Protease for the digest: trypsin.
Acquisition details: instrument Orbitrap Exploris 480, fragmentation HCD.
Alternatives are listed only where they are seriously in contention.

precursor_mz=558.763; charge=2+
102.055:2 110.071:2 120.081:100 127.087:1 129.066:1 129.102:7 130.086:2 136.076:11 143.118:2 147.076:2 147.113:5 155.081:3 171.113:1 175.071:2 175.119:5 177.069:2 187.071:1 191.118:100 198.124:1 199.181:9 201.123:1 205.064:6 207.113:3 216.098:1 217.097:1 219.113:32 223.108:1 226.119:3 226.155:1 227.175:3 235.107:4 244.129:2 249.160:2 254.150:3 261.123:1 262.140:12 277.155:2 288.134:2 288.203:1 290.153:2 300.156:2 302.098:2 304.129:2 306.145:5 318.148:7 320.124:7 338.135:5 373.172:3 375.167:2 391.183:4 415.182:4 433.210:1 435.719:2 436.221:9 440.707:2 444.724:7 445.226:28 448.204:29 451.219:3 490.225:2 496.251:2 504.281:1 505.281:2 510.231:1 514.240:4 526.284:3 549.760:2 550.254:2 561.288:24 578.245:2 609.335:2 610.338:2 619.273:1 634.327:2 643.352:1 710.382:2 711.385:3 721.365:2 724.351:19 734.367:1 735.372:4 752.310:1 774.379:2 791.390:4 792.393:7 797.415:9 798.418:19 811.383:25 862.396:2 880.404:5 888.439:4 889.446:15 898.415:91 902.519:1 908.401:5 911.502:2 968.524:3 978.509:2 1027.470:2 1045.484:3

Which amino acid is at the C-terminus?
K (lysine).

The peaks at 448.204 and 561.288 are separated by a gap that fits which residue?
That is a gap of 113.084, so it matches leucine or isoleucine (L/I) (residue mass 113.084).

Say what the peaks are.
147.113: y1+ +K, 262.140: y2+ +D, 391.183: y3+ +E, 448.204: y4+ +G, 561.288: y5+ +L, 724.351: y6+ +Y, 811.383: y7+ +S, 898.415: y8+ +S, 1045.484: y9+ +F, 219.113: b2+ +AF, 306.145: b3+ +S, 129.102: y1-H2O+, 130.086: y1-NH3+, 244.129: y2-H2O+, 373.172: y3-H2O+, 880.404: y8-H2O+, 440.707: y8-H2O++, 1027.470: y9-H2O+, 514.240: y9-H2O++, 288.134: b3-H2O+, 375.167: b4-H2O+, 191.118: a2+, 549.760: precursor-H2O++, 550.254: precursor-NH3++, 143.118: LG-CO internal, 147.076: SS-CO internal, 171.113: LG internal, 175.071: SS internal, 187.071: GE internal, 207.113: FS-CO internal, 217.097: FS-H2O internal, 235.107: FS internal, 249.160: YL-CO internal, 277.155: YL internal, 300.156: LGE internal, 302.098: GED internal, 320.124: SSY-H2O internal, 338.135: SSY internal, 415.182: LGED internal, 451.219: SSYL internal, 102.055: E immonium, 120.081: F immonium, 136.076: Y immonium

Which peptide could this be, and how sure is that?
AFSSYLGEDK
Confidence: near certain, 99%
Likely interfering peptide: M(+15.99)GISTIASYR, 2+, precursor 557.78. Ions: 175.119: y1+, 205.064: b2+, 318.148: b3+, 496.251: y4+, 609.335: y5+, 710.382: y6+, 797.415: y7+